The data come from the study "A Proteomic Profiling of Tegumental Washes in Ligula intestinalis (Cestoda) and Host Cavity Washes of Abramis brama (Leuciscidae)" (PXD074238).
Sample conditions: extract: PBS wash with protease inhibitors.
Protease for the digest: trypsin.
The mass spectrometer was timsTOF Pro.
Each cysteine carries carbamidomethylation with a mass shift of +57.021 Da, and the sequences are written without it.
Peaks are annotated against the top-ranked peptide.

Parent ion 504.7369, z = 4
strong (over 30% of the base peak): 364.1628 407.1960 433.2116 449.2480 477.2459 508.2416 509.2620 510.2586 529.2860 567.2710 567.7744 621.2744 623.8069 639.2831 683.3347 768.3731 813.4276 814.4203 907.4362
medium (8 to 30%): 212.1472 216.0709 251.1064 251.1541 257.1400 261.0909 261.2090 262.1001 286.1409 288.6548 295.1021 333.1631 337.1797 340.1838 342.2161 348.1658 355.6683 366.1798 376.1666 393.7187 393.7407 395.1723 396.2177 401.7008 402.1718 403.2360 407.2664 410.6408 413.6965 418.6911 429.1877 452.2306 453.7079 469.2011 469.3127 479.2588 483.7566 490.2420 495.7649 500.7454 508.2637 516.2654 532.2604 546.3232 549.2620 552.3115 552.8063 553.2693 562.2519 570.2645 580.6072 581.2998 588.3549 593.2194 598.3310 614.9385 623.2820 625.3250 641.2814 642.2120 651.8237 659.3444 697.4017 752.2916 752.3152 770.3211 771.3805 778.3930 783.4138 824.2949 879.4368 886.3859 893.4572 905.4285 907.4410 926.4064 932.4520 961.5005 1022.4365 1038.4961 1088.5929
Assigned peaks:
407.1960 → y3 +MEK
508.2416 → y4 +T
639.2831 → y5 +M
770.3211 → y6 +M
340.1838 → b3 +LPE
477.2459 → b4 +H
814.4203 → b7 +LSH
961.5005 → b8 +F
623.8069 → b11^2 +GID
621.2744 → y5-H2O
752.3152 → y6-H2O
659.3444 → b6-H2O
500.7454 → b9-H2O^2
926.4064 → b16-H2O^2
449.2480 → a4
286.1409 → int. GID
364.1628 → int. PEH
429.1877 → int. SHFG
Possible sequences:
* LPEHLSHFGIDMMTMEK, 98%
Precursor error: -6.4 ppm
Cleavages seen: 8 of 16
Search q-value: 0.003
Observed mass: 2014.918 Da
Order not shown by the fragments: L1-E3, L5-H7, G9-D11, M15-K17